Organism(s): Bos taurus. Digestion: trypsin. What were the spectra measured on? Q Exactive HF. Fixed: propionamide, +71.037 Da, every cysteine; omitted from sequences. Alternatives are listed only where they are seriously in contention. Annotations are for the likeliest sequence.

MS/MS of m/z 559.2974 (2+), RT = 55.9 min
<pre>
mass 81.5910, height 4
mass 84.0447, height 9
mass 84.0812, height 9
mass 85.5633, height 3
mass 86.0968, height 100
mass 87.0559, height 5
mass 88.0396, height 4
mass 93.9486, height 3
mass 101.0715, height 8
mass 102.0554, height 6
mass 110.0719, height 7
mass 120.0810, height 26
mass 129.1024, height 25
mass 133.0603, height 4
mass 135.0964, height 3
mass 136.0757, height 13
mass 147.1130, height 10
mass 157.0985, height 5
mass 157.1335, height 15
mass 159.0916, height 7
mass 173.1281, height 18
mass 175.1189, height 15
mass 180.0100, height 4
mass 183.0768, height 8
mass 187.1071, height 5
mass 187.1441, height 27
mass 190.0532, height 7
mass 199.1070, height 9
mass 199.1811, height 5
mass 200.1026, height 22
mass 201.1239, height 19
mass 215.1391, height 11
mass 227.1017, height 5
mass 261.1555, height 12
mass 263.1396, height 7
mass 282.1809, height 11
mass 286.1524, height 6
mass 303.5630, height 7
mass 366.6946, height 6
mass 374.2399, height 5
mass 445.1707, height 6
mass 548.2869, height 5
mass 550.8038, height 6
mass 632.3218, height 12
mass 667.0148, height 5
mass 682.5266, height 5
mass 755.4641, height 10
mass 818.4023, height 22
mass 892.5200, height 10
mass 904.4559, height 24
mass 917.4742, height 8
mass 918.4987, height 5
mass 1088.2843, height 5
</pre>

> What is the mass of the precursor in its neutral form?
The value is 1116.580 Da, the product of (m/z − 1.00728) and 2.

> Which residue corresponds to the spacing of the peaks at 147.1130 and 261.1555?
The gap equals 114.0425 and corresponds to asparagine (N), which has a residue mass of 114.0429.

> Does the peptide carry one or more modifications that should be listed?
The answer is no.

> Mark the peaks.
147.1130 y1 +K | 261.1555 y2 +N | 374.2399 y3 +I | 632.3218 y5 +EE | 818.4023 y6 +W | 917.4742 y7 +V | 201.1239 b2 +LS | 129.1024 y1-H2O | 282.1809 b3-H2O | 173.1281 a2 | 445.1707 int. WEE | 84.0447 imm(E-H2O) | 84.0812 imm(K-NH3) | 86.0968 imm(L/I) | 87.0559 imm(N) | 102.0554 imm(E) | 159.0916 imm(W)

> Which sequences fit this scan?
#1 LSVWEEINK | 99%

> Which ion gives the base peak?
At m/z 86.0968 the ion is imm(L/I), which denotes the immonium ion of leucine or isoleucine.

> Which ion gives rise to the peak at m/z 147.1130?
m/z 147.1130 is due to y1, that is, the last residue (K), charge 1+.

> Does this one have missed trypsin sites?
None.